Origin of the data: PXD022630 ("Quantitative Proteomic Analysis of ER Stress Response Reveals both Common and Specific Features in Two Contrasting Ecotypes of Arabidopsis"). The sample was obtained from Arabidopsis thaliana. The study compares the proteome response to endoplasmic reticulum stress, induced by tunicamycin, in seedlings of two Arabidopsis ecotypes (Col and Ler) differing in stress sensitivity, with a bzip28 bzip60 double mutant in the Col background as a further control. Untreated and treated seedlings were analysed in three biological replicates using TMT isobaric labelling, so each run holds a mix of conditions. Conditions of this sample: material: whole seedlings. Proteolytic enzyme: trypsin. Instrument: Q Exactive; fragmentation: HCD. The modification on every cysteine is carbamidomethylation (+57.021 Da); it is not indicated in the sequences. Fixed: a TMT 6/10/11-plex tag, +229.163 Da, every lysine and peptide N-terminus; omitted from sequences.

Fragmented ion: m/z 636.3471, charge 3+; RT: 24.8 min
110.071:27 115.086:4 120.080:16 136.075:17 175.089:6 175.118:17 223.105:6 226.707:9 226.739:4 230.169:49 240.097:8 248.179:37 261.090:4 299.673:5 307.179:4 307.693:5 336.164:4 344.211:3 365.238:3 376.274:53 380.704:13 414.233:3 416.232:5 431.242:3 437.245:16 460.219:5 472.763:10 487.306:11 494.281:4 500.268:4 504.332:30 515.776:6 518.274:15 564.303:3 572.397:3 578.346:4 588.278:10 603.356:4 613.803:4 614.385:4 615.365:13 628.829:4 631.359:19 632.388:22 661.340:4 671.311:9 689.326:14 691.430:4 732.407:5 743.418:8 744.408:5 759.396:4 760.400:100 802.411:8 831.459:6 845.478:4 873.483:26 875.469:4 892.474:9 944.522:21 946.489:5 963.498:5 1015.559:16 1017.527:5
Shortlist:
- NSSLELAAMEQQK - 0.99
Chemical formula: C75[13C]8H141N19[15N]2O27S
Calculated mass: 1906.0236 Da
Precursor error: -2.1 ppm
Bonds covered: 11 of 12
Neutral mass: 1906.019 Da
Order not fixed by the main ion series: M9-E10
What each peak is:
* 230.169 = tag ion
* 261.090 = int. ME
* 344.211 = b1
* 376.274 = y1
* 431.242 = b2
* 487.306 = y2-NH3
* 500.268 = b3-H2O
* 504.332 = y2
* 518.274 = b3
* 603.356 = a4
* 614.385 = y3-H2O
* 615.365 = y3-NH3
* 631.359 = b4
* 632.388 = y3
* 732.407 = a5
* 743.418 = y4-H2O
* 744.408 = y4-NH3
* 760.400 = b5
* 845.478 = a6
* 873.483 = b6
* 892.474 = y5
* 944.522 = b7
* 946.489 = y6-NH3
* 1015.559 = b8
* 1017.527 = y7-NH3